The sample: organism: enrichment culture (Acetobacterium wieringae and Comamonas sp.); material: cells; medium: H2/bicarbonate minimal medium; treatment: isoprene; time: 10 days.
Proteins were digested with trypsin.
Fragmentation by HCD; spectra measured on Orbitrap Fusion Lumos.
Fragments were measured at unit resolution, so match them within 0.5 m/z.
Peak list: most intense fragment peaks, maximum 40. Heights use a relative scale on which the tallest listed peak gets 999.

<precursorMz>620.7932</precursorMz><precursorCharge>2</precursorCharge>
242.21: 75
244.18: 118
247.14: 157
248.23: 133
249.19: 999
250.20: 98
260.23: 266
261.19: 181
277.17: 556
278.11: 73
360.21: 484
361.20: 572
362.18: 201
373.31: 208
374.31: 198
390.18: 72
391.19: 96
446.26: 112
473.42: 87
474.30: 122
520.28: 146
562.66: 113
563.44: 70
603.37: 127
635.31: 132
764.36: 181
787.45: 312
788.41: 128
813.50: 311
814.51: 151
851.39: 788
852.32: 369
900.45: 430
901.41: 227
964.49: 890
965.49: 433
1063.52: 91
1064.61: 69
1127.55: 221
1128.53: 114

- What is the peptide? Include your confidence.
  1. IYLSEDEM(+15.99)PK (99%)

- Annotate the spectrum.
  y_2 at 244.18, y_3 at 391.19, y_4 at 520.28, y_5 at 635.31, y_6 at 764.36, y_7 at 851.39, y_8 at 964.49, y_9 at 1127.55, b_2 at 277.17, b_3 at 390.18, a_2 at 249.19, y_7+i at 852.32, y_8+i at 965.49, y_9+i at 1128.53